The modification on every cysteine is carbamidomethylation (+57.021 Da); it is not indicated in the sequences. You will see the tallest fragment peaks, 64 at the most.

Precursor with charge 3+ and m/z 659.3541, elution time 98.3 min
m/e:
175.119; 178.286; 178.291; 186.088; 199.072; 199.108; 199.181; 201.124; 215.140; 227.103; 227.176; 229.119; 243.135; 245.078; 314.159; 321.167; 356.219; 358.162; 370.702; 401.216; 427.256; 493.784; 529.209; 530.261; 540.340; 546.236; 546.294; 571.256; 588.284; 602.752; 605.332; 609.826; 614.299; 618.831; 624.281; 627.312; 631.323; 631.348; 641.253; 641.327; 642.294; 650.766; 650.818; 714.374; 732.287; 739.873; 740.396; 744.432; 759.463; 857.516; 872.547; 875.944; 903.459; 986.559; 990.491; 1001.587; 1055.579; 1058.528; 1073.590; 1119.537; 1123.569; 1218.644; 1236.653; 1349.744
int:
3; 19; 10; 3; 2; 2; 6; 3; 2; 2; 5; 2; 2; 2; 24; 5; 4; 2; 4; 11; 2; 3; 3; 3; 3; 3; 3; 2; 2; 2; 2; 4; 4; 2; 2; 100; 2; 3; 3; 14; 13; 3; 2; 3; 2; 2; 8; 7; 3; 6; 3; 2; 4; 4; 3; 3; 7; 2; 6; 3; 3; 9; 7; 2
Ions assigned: no ion series assigned
Assignment: not identified
Neutral mass: 1975.040 Da

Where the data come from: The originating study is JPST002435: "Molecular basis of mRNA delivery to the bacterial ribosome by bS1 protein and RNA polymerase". Species: Escherichia coli. The enzyme used for digestion was trypsin. Acquisition: HCD on Orbitrap Fusion Lumos.